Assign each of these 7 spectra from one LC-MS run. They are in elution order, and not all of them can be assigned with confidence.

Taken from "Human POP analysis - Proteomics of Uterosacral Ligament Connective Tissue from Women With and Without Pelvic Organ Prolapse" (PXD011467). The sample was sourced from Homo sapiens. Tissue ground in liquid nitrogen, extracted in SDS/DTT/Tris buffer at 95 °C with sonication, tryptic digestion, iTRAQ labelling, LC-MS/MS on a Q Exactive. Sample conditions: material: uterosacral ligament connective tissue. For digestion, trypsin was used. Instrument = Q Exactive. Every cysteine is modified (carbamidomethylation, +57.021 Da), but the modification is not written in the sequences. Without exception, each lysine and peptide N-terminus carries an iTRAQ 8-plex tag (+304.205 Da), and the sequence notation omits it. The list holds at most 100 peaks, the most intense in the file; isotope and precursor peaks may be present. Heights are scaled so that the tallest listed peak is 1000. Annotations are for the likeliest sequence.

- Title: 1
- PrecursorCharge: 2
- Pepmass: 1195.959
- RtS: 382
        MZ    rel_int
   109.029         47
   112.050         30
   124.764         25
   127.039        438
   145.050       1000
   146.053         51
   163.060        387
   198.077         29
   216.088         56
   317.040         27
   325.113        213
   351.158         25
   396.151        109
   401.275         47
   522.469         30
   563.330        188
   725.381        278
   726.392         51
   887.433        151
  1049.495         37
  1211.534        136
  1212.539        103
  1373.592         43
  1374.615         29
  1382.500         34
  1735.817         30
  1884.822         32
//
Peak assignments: nothing assigned
Proposed sequence: unidentified

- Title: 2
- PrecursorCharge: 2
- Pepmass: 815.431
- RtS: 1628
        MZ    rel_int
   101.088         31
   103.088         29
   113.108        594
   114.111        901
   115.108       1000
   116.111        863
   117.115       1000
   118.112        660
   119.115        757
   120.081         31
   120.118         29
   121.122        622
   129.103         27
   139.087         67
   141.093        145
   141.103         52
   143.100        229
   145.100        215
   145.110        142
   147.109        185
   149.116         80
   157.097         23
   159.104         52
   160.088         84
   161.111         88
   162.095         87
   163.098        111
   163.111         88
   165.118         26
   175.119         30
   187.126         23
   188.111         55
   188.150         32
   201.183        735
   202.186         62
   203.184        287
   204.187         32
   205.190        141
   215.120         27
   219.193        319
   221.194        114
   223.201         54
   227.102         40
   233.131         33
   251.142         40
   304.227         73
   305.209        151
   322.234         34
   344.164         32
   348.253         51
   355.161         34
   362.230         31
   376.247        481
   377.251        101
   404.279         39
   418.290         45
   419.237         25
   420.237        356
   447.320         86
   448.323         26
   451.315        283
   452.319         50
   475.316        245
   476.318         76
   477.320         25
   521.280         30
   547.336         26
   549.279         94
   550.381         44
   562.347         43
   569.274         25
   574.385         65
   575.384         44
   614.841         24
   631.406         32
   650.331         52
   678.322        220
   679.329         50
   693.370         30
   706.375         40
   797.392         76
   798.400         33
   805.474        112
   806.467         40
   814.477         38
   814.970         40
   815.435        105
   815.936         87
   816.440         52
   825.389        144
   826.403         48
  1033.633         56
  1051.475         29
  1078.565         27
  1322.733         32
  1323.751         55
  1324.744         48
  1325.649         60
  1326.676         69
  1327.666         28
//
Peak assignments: 451.315 y1; 805.474 y4; 420.237 b1; 549.279 b2; 678.322 b3; 825.389 b4; 1051.475 b6; 562.347 y2-17; 521.280 a2; 650.331 a3; 797.392 a4; 305.209 whole tag; 113.108 reporter ion; 114.111 reporter ion; 115.108 reporter ion; 116.111 reporter ion; 117.115 reporter ion; 118.112 reporter ion; 119.115 reporter ion; 120.118 reporter ion; 121.122 reporter ion; 452.319 y1 iso1; 679.329 b3 iso1; 798.400 a4 iso1
Proposed sequence: DEEFPEQK
How sure: 70%
Could also be: other (30%)

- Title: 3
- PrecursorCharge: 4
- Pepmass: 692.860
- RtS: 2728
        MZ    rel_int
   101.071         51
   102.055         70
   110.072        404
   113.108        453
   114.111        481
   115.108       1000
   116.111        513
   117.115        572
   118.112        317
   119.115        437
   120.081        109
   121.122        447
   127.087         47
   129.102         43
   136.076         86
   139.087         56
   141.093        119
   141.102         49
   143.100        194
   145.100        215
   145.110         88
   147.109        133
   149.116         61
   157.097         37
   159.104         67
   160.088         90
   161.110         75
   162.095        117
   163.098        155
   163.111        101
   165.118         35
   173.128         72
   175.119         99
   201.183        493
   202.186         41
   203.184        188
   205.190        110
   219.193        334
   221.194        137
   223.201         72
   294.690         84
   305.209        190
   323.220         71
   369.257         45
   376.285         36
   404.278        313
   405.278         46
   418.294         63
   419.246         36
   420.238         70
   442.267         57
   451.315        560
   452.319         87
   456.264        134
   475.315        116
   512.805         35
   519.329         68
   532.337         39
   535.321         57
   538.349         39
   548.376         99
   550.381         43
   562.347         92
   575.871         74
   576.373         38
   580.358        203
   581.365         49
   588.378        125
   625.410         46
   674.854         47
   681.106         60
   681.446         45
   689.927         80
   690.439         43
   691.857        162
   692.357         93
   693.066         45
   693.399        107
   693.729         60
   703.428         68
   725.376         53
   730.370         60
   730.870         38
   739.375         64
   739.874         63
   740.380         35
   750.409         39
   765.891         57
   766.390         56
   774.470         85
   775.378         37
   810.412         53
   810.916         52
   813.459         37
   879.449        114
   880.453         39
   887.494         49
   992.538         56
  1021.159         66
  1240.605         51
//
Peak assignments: nothing assigned
Proposed sequence: no confident match

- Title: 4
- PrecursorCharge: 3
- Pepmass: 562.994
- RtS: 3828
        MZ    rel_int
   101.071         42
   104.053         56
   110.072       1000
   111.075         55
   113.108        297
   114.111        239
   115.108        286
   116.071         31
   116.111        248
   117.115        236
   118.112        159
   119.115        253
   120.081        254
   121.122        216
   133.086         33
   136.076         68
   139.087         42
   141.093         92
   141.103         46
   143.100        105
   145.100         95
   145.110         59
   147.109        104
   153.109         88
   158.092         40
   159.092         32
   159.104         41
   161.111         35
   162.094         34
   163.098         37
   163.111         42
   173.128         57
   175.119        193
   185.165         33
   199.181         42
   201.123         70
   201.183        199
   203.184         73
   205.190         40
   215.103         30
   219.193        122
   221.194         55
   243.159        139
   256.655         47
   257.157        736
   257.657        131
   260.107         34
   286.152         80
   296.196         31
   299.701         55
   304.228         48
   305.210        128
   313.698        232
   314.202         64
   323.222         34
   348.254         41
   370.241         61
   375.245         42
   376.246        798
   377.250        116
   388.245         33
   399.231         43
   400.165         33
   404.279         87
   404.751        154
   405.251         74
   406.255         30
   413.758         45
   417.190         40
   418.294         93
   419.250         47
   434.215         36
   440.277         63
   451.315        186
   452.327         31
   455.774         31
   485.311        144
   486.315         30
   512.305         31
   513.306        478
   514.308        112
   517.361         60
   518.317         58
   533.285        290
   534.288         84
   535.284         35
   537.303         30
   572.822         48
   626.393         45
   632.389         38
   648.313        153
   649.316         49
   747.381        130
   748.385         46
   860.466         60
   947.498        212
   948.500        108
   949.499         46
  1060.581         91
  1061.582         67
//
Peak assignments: nothing assigned
Proposed sequence: no reliable match

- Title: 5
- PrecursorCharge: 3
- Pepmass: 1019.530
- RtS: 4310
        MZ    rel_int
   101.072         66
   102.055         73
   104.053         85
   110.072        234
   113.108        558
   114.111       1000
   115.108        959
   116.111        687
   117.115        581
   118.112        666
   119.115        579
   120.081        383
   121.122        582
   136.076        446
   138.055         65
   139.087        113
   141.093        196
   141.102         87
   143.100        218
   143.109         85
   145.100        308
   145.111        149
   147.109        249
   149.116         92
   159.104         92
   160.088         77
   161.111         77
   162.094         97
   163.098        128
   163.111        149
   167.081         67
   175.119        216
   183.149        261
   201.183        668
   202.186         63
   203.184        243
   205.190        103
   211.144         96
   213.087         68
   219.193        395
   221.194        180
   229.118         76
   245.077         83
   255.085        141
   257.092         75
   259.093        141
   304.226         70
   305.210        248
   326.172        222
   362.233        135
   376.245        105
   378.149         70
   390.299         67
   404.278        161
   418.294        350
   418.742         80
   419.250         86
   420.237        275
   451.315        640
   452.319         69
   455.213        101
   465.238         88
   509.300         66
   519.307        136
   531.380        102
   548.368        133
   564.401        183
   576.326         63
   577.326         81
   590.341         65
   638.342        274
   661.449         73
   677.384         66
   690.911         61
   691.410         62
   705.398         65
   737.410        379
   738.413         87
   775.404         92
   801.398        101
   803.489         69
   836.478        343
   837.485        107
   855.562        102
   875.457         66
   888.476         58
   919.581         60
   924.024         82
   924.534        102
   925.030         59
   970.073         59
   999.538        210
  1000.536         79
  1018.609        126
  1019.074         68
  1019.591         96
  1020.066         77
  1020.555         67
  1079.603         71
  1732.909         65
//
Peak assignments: 451.315 y1; 564.401 y2; 919.581 y5; 1079.603 y6; 362.233 b1; 509.300 b2; 638.342 b3; 737.410 b4; 836.478 b5; 999.538 b6; 803.489 y4-17; 326.172 int PID; 455.213 int EPID; 101.072 imm(Q); 102.055 imm(E); 104.053 imm(M); 136.076 imm(Y); 305.210 whole tag; 113.108 reporter ion; 114.111 reporter ion; 115.108 reporter ion; 116.111 reporter ion; 117.115 reporter ion; 118.112 reporter ion; 119.115 reporter ion; 121.122 reporter ion; 452.319 y1 iso1; 738.413 b4 iso1; 837.485 b5 iso1; 1000.536 b6 iso1
Proposed sequence: GFEVVYMTEPIDEYCVQQLK
How sure: 90%
Could also be: none found

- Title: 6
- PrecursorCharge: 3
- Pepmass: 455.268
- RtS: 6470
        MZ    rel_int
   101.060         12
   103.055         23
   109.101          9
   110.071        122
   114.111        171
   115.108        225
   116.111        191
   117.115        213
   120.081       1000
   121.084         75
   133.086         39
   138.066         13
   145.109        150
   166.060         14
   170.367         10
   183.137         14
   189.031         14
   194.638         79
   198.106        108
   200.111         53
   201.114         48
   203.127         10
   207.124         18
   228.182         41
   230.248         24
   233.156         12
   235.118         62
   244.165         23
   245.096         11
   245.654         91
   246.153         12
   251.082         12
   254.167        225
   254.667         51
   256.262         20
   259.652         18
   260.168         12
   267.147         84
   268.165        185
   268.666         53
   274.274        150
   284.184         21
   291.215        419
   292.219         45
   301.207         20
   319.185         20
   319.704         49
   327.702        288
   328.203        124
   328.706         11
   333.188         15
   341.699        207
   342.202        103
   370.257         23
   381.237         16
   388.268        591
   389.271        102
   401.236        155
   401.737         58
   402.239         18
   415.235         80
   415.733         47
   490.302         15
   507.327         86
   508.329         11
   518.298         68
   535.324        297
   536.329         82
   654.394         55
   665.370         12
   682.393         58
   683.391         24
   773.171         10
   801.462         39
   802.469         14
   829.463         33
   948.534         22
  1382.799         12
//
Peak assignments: nothing assigned
Proposed sequence: no peptide assigned

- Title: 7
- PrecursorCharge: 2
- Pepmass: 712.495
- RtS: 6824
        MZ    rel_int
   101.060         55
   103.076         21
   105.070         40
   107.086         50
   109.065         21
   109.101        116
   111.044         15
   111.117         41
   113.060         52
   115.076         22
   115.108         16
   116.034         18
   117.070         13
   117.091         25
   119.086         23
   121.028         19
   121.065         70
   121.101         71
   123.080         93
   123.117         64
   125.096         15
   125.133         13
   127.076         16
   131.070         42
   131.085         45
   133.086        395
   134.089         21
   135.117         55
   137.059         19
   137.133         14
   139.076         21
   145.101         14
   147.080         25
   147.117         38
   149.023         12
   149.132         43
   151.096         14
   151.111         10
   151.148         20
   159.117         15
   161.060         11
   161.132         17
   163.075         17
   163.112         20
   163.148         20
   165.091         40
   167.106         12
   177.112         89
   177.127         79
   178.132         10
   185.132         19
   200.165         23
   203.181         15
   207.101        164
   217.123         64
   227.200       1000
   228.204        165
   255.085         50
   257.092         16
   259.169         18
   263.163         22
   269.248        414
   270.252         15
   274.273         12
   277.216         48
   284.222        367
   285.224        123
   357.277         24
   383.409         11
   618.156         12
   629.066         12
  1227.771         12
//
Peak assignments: nothing assigned
Proposed sequence: not identified